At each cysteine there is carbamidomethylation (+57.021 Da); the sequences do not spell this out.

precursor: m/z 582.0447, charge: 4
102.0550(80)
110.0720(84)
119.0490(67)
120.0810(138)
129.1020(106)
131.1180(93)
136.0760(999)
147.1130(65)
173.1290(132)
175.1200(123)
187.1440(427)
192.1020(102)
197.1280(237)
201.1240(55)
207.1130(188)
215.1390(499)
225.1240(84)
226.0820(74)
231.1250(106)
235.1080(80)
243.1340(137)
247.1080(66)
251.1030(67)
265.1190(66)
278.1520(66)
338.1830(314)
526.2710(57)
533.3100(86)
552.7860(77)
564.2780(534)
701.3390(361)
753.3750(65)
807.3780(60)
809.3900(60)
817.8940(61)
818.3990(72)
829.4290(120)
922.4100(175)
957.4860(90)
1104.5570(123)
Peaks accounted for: immonium Y (136.0760); y4 (564.2780); a2 (215.1390); y5 (701.3390); y2 (338.1830); int. AY-28 (207.1130); immonium F (120.0810); b2 (243.1340); int. SL-28 (173.1290); y1 (175.1200); y8 (1104.5570); y6 (829.4290); y7 (957.4860); immonium H (110.0720); b2-18 (225.1240); int. AY (235.1080); a1 (102.0550); y8^2 (552.7860); y13^2 13C (818.3990); int. YT-18 (247.1080); int. YT (265.1190); y12^2 (753.3750); y13^2 (817.8940); y13-17^2 (809.3900); int. SL (201.1240)
Plausible peptides:
  ELAYTLENSSLFQKHPEYR	99%
PTMs: none; Error: +2.6 ppm; Share of listed intensity explained: 72%; Bond coverage: 10 of 18; From protein: NADP-specific glutamate dehydrogenase (gdh, P00369); Observed mass: 2324.150 Da

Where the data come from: Species sampled: Neurospora crassa. Mycelia lysed, reduced, alkylated, trypsin digested, C18 desalted; 200 µg peptides enriched for phosphopeptides by Fe3+-NTA IMAC; label-free LC-MS/MS on Q Exactive (HF) for global and phospho-proteome. Sample details: strain: FGSC 2489; genotype: wild type; medium: Vogel's salts, pre-grown on 2% sucrose; treatment: D-galacturonic acid + L-rhamnose; dose: 1 mM each; time: 2 minute. Digested with trypsin.